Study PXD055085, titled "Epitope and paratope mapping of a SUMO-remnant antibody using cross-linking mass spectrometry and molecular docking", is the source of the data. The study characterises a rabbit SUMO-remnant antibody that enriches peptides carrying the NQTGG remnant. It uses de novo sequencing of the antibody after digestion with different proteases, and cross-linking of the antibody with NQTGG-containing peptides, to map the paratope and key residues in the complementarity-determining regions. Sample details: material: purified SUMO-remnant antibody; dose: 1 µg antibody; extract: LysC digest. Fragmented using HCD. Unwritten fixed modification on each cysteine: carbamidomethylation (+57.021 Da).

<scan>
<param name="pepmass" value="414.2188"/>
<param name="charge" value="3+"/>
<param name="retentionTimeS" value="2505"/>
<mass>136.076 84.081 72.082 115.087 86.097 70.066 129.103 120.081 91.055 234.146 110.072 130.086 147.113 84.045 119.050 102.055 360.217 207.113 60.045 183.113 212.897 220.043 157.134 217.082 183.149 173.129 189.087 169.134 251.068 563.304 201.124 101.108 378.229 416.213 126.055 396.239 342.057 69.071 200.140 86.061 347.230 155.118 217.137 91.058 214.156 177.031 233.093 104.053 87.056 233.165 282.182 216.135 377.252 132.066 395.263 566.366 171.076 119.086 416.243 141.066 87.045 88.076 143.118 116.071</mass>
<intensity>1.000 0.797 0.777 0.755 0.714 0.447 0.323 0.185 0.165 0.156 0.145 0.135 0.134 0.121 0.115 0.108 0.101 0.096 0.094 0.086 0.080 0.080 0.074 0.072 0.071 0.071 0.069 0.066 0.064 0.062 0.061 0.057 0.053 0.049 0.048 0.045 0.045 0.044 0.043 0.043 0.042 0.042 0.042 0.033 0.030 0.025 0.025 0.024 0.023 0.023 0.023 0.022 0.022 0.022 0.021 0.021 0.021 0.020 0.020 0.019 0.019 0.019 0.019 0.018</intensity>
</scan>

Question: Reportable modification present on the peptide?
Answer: No, none.

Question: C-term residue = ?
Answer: Lysine, symbol K.

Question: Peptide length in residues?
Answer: The peptide has 11 residues.

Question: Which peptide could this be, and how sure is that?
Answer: KASEVYSEISK
How sure: very strong

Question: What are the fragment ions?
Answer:
- y1, 147.11
- y2, 234.15
- y3, 347.23
- y5, 563.30
- b2, 200.14
- b4, 416.21
- y1-H2O, 129.10
- y1-NH3, 130.09
- y2-H2O, 216.14
- b2-NH3, 183.11
- a1, 101.11
- Imm-S, 60.05
- Imm-V, 72.08
- Imm-E-H2O, 84.05
- Imm-K-NH3, 84.08
- Imm-L/I, 86.10
- Imm-E, 102.06
- Imm-Y, 136.08

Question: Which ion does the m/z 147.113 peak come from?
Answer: m/z 147.113 represents y1, namely the last residue (K), charge 1+.

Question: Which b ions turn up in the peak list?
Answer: b2 and b4.

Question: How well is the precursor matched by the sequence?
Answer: By calculation the m/z is 414.2188, which means an error of -0.1 ppm.

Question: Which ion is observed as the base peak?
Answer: mz=136.076; ion=Imm-Y; description=the immonium ion of tyrosine